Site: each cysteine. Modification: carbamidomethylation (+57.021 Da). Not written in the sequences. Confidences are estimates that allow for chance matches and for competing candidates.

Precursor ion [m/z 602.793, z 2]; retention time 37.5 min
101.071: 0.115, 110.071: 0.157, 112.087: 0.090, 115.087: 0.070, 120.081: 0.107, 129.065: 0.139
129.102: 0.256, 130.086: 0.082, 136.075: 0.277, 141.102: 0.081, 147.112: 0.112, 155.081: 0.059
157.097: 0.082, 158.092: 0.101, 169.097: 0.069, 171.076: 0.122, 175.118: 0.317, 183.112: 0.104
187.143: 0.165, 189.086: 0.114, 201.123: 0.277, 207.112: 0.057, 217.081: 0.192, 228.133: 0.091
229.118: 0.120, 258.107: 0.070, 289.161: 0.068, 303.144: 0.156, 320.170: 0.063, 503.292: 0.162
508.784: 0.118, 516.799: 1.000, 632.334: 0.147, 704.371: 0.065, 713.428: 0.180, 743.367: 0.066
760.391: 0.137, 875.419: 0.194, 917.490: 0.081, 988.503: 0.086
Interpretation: TDLDQETLNR - 0.99
Mods: none | Formula: C48H81N15O21 | Theoretical neutral mass: 1203.5731 Da | Matched intensity: 30% | Cleavages seen: 7 of 9 | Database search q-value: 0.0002
Fragment ions: 101.07 -> Q immonium, 112.09 -> R-NH3 immonium, 158.09 -> y1-NH3, 175.12 -> y1, 189.09 -> a2, 217.08 -> b2, 289.16 -> y2, 503.29 -> y4, 632.33 -> y5, 743.37 -> y6-NH3, 760.39 -> y6, 875.42 -> y7, 988.50 -> y8

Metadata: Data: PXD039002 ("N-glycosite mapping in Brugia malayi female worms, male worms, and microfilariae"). The material is from Brugia malayi. Conditions of this sample: material: microfilariae; time: microfilariae; treatment: PNGase F deglycosylation in 18O water; extract: total tryptic peptides (no enrichment). Proteolysis: trypsin. MS2 spectra: HCD, acquired on Q Exactive.